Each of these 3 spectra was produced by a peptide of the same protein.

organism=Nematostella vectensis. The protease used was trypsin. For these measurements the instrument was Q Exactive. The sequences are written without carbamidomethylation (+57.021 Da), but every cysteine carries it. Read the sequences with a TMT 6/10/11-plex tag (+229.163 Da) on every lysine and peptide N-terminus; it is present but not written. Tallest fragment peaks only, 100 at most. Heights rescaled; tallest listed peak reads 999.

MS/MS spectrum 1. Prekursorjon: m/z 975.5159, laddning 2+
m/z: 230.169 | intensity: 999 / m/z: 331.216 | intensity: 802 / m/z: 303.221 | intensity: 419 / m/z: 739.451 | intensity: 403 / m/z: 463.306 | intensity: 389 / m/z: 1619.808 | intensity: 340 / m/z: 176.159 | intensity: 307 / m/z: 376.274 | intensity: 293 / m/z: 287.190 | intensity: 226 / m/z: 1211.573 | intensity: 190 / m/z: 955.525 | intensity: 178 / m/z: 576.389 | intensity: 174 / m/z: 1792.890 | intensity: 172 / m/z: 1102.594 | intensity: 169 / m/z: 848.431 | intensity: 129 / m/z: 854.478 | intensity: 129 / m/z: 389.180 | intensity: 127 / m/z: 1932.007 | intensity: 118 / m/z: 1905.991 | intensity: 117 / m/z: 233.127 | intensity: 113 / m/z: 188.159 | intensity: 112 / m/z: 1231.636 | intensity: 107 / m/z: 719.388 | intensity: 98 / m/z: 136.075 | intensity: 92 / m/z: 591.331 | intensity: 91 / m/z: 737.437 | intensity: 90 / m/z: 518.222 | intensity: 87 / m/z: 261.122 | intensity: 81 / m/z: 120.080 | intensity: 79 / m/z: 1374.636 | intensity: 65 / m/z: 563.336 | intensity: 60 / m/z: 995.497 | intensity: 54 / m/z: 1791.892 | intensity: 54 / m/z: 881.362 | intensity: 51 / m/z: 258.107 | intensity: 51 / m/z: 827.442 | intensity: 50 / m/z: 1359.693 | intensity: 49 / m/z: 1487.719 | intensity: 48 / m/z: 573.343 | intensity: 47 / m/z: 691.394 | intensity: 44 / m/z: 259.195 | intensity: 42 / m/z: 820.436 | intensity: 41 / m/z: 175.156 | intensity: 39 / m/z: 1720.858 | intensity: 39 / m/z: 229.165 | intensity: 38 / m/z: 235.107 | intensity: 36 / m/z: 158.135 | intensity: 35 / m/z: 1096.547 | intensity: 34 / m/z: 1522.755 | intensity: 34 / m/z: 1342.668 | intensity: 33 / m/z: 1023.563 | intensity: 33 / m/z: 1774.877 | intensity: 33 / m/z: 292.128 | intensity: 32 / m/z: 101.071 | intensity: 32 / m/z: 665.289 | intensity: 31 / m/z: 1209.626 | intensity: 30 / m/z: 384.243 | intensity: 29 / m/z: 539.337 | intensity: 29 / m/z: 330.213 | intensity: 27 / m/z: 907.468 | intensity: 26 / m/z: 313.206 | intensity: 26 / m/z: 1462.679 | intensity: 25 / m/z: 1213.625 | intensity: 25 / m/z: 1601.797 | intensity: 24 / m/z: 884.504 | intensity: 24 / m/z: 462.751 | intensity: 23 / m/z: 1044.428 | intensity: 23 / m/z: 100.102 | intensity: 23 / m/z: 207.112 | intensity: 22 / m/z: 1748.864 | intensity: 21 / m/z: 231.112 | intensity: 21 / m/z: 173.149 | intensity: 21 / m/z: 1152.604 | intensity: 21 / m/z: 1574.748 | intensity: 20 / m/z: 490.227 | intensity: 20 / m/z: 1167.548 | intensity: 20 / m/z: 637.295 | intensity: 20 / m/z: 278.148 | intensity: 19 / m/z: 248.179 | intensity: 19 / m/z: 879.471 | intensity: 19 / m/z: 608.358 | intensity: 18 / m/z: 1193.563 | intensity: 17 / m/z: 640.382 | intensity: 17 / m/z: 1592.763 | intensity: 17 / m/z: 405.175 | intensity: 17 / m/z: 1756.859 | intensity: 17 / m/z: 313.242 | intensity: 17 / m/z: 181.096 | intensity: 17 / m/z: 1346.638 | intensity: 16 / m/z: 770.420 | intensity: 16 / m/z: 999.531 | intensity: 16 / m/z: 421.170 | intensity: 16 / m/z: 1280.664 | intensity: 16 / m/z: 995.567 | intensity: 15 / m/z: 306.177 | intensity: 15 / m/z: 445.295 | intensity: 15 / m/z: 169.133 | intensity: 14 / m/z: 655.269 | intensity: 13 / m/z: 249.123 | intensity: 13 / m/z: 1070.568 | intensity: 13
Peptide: TPYQEFTDYLSK
Confidence in the match: confident, 99%
Ion assignments: 230.169 cleaved tag, 331.216 b1, 303.221 a1, 739.451 y4, 463.306 y2, 1619.808 y11, 376.274 y1, 1211.573 b8, 955.525 y6, 576.389 y3, 1102.594 y7, 848.431 b5, 854.478 y5, 389.180 PYQ internal, 233.127 PY-CO internal, 1231.636 y8, 719.388 b4, 136.075 immonium Y, 591.331 b3, 518.222 PYQE internal, 261.122 PY internal, 120.080 immonium F, 1374.636 b9, 563.336 a3, 995.497 b6, 258.107 QE internal, 1359.693 y9, 1487.719 b10, 691.394 a4, 820.436 a5, 1096.547 b7, 1522.755 y10, 1342.668 y9-NH3, 292.128 YQ internal, 101.071 immonium Q, 665.289 PYQEF internal, 1213.625 y8-H2O, 1601.797 y11-H2O, 231.112 FT-H2O internal, 1574.748 b11, 1193.563 b8-H2O, 405.175 QEF internal, 1346.638 a9, 421.170 YQE internal, 445.295 y2-H2O, 249.123 FT internal

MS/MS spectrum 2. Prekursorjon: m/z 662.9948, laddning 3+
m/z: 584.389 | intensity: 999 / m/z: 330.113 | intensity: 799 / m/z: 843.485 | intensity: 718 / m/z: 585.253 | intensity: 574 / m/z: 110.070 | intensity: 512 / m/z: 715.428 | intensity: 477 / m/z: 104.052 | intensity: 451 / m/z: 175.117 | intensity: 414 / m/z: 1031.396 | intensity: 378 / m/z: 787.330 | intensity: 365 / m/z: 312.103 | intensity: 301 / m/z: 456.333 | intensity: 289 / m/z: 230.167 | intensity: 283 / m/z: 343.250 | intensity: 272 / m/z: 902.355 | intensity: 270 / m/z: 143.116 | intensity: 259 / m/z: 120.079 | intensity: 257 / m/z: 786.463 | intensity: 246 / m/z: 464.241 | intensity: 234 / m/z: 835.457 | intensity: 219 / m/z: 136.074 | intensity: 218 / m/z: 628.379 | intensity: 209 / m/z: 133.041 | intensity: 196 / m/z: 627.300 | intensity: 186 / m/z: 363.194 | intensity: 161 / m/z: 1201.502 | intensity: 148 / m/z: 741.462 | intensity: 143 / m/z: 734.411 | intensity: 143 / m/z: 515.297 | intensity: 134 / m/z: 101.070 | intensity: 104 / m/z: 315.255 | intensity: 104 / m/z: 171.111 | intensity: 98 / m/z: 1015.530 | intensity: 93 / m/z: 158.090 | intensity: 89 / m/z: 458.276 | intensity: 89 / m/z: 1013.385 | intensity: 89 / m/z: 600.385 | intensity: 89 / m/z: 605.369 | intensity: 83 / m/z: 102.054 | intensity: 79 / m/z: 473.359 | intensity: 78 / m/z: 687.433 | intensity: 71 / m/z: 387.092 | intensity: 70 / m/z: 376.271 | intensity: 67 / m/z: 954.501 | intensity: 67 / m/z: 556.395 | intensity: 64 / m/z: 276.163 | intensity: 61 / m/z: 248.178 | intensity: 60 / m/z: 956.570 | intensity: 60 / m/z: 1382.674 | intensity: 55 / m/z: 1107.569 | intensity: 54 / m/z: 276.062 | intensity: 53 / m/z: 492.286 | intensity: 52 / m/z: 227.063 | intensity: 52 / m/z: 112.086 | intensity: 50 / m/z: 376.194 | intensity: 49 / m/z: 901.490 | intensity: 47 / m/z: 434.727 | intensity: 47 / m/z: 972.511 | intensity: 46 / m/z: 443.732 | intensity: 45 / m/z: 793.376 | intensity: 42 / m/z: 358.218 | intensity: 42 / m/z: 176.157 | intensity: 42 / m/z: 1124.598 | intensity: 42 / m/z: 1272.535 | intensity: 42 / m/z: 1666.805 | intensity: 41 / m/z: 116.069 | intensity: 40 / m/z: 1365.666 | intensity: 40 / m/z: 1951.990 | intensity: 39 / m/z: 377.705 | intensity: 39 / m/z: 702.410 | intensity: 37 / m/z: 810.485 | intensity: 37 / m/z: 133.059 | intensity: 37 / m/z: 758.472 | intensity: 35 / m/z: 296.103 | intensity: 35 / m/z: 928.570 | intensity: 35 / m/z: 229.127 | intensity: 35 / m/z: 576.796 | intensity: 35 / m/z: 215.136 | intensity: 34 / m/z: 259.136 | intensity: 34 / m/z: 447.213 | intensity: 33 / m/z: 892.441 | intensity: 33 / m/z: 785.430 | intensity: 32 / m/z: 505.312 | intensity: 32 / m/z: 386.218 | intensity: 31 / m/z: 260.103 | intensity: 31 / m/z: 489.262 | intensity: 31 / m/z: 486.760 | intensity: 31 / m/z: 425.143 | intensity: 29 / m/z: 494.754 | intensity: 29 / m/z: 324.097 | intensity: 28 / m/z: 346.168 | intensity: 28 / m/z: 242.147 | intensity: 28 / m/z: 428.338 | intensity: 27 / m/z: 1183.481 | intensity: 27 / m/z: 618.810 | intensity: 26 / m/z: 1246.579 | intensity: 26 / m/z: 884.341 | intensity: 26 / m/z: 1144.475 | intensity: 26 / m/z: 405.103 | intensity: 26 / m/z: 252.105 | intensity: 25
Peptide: LLQMAGIEDCYTSTR
Confidence in the match: confident, 99%
Ion assignments: 584.389 b3, 843.485 b6, 715.428 b4, 104.052 immonium M, 175.117 y1, 1031.396 y8, 787.330 y6, 456.333 b2, 230.167 cleaved tag, 343.250 b1, 902.355 y7, 143.116 GI-CO internal, 786.463 b5, 464.241 y4, 136.074 immonium Y, 133.041 immonium C(cam), 627.300 y5, 363.194 y3, 1201.502 y10, 101.070 immonium Q, 315.255 a1, 171.111 GI internal, 158.090 y1-NH3, 1013.385 y8-H2O, 102.054 immonium E, 687.433 a4, 387.092 EDC-H2O internal, 556.395 a3, 276.163 y2, 956.570 b7, 276.062 DC internal, 112.086 immonium R-NH3, 1272.535 y11, 758.472 a5, 296.103 CY-CO internal, 928.570 a7, 259.136 y2-NH3, 447.213 y4-NH3, 260.103 QM internal, 425.143 CYT internal, 324.097 CY internal, 346.168 y3-NH3, 242.147 LQ internal, 428.338 a2, 1183.481 y10-H2O, 884.341 y7-H2O, 1144.475 y9, 405.103 EDC internal

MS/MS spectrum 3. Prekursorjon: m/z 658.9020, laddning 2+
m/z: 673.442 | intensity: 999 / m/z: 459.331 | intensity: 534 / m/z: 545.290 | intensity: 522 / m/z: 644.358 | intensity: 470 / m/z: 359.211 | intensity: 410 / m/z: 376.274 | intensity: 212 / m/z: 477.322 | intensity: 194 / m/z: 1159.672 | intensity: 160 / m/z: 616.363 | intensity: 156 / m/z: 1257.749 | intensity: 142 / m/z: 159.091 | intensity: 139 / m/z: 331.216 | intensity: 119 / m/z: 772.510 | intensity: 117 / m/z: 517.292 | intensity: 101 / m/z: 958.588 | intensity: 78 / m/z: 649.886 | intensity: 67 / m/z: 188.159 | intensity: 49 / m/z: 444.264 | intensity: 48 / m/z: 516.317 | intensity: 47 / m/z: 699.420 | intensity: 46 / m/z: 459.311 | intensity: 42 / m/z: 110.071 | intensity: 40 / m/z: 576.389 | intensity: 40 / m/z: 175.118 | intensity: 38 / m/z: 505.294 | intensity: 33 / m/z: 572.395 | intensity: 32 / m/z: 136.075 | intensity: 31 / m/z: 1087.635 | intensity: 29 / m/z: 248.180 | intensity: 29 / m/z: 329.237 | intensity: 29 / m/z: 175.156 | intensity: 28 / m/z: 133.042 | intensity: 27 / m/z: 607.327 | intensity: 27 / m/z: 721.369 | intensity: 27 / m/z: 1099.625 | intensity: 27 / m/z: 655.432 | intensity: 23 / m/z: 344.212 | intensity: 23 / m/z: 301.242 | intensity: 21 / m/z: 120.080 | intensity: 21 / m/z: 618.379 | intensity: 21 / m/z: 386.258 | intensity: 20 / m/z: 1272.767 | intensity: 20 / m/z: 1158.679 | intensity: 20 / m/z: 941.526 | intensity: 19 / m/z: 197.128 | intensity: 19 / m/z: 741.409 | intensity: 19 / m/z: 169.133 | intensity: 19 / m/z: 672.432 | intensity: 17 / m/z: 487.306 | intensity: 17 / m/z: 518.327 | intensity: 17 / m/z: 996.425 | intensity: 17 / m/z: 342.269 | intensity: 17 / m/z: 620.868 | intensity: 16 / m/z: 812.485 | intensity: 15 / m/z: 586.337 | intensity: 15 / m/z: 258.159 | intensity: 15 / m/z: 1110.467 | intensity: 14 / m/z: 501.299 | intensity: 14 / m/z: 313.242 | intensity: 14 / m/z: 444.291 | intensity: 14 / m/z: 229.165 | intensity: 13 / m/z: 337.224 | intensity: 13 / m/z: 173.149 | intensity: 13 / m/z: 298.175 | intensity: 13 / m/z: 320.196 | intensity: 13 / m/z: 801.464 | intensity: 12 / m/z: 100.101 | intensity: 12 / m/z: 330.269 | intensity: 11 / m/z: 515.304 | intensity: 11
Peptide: EWVPVTK
Confidence in the match: confident, 99%
Ion assignments: 673.442 y4, 545.290 b2, 644.358 b3, 359.211 b1, 376.274 y1, 477.322 y2, 616.363 a3, 159.091 immonium W, 331.216 a1, 772.510 y5, 517.292 a2, 958.588 y6, 459.311 y2-H2O, 576.389 y3, 655.432 y4-H2O, 941.526 b6, 197.128 VP internal, 741.409 b4, 169.133 VP-CO internal, 337.224 y4++, 298.175 PVT internal

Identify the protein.
Small ribosomal subunit protein uS5 (NEMVEDRAFT_v1g178799, A7RJJ7).

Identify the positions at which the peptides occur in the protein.
EWVPVTK (43-49), LLQMAGIEDCYTSTR (197-211), TPYQEFTDYLSK (248-259).

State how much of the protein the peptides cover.
They account for 34 of the protein's 288 residues (12%).